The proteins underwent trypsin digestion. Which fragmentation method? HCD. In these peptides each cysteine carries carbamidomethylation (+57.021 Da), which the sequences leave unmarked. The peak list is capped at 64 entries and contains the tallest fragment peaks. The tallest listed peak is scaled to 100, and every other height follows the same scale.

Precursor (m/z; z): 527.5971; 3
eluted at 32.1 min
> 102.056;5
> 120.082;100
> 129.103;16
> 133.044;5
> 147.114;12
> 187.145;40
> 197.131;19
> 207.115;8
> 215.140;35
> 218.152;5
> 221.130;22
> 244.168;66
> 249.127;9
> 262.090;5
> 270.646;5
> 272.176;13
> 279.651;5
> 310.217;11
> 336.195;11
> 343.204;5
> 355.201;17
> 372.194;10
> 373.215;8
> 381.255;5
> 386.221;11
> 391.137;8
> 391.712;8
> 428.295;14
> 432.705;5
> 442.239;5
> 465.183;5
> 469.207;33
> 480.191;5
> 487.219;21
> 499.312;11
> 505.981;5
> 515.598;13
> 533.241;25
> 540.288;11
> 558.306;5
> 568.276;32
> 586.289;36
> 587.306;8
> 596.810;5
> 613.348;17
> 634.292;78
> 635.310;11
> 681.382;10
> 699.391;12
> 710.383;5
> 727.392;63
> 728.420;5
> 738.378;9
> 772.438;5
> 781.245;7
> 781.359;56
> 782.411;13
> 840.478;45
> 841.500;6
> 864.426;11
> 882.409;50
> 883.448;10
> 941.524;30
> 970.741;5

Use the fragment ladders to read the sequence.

From precursor m/z 527.5971 and charge 3+, the neutral mass comes to 1579.769 Da.

Series: y; read from: C-terminus; start: water plus a proton (19.018):
y1 147.114: +128.096 = K
y2 244.168: +97.054 = P
y3 373.215: +129.047 = E
y4 533.241: +160.026 = C(+57.02)
y5 634.292: +101.051 = T
y6 781.359: +147.067 = F
y7 882.409: +101.050 = T
Last y ion to MH+: 698.37 = an unassigned stretch

b ions read from the N-terminal end; the starting point is a proton (1.007):
b 372.194: +371.187 = an unassigned stretch
b 487.219: +115.025 = D
b 586.289: +99.070 = V

The complement of y 882.409 lies 113.09 from b 586.289: L/I

The steps fix (371.187 Da)DVLTFTCEPK, where a mass stands for residues that they leave open. Read L as L or I.

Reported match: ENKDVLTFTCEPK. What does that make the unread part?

ENK weighs 371.180, for the gap of 371.187.
Whole peptide: calculated 1579.755 Da, measured 1579.769.

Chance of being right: 0.90
Annotated peaks: a1 = 102.056, imm. F = 120.082, y1-H2O = 129.103, imm. C(cam) = 133.044, y1 = 147.114, internal-LT-CO = 187.145, internal-LT-H2O = 197.131, internal-LT = 215.140, internal-TF-CO = 221.130, y2 = 244.168, internal-TF = 249.127, internal-TC = 262.090, y3-H2O = 355.201, b3 = 372.194, y3 = 373.215, b7-H2O 2+ = 391.712, y7-H2O 2+ = 432.705, b4-H2O = 469.207, b4 = 487.219, y4 = 533.241, b5-H2O = 568.276, b5 = 586.289, y5 = 634.292, y6 = 781.359, b7-H2O = 782.411, y7 = 882.409